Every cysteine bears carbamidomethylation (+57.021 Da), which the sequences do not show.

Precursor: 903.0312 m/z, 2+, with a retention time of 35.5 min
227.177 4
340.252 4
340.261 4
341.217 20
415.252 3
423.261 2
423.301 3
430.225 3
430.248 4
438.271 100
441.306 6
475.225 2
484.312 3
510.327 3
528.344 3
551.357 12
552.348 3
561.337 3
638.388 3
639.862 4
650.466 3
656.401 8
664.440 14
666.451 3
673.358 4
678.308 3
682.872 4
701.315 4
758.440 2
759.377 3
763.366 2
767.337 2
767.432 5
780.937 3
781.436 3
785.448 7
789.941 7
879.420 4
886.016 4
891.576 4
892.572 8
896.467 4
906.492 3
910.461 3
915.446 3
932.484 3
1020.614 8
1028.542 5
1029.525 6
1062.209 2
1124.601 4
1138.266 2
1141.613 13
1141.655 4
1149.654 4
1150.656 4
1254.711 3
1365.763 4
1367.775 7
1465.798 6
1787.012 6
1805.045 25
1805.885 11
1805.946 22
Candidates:
* LLLTSQEENILLPPPK	99%
Formula: C83H141N19O25 | Mass error: +7.3 ppm | Intensity explained: 67% | Bonds covered: 12 of 15 | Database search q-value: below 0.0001 | Protein: MKIAA0632 protein (mKIAA0632, Q6A032) | Location: 202-217 | Species: Mus musculus | Observed mass: 1804.048 Da
Peaks accounted for: 227.177 is b2, 340.261 is b3, 341.217 is y3, 423.301 is b4-18, 438.271 is y4, 441.306 is b4, 510.327 is b5-18, 528.344 is b5, 551.357 is y5, 638.388 is b6-18, 656.401 is b6, 664.440 is y6, 682.872 is y12^2, 767.432 is b7-18, 780.937 is y14-18^2, 781.436 is y14-17^2, 785.448 is b7, 789.941 is y14^2, 891.576 is y8, 896.467 is b8-18, 1020.614 is y9, 1028.542 is b9, 1124.601 is b10-17, 1141.613 is b10, 1149.654 is y10, 1150.656 is y10+i, 1254.711 is b11, 1367.775 is b12, 1465.798 is y13, 1805.045 is parent

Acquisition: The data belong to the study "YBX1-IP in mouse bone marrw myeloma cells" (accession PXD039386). Sample origin: Mus musculus. Sample details: material: bone marrow myeloma cells; treatment: immunoprecipitation with anti-YBX1 antibody; extract: YBX1 immunoprecipitate, in-gel trypsin digest. The protease used was trypsin. The peptide ions were fragmented by CID; the mass spectrometer was Q Exactive HF.